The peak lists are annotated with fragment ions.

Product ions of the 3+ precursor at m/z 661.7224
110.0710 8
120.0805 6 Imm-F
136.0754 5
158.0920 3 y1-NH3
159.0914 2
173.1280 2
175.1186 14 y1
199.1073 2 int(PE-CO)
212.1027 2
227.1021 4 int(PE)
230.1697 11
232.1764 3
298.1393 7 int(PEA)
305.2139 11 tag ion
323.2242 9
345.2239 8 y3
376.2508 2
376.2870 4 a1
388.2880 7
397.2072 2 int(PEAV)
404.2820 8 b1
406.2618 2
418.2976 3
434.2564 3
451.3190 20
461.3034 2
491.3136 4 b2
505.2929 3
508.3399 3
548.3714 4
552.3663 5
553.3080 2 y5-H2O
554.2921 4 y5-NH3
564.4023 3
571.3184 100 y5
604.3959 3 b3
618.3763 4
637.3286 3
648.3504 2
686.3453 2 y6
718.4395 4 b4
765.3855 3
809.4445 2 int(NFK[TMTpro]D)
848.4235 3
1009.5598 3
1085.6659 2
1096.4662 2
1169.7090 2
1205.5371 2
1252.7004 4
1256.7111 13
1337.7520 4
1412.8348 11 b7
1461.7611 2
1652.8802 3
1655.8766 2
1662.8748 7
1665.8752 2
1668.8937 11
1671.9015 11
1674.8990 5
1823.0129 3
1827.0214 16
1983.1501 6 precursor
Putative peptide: [TMTpro]-VSLNFK[TMTpro]DPEAVR
Probability: 0.99
Mods: a TMTpro tag on the N-terminus and a TMTpro tag on K6; Calculated mass: 1982.1446 Da; Precursor error: +0.4 ppm; Cleavages seen: 8 of 11; Taxon: Mus musculus; Stretches of unproven order: F5-K6, P8-E9, A10-V11

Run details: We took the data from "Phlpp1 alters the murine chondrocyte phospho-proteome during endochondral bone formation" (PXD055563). Source organism: Mus musculus. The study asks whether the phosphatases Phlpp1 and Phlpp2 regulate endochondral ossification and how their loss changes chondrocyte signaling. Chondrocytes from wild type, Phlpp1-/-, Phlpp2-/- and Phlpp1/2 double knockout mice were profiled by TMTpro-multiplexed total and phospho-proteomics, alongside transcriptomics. Recorded for this sample: material: chondrocytes; extract: total protein (unenriched); fraction: 03. Proteolysis was carried out with trypsin. Spectra were acquired on Orbitrap Fusion Lumos.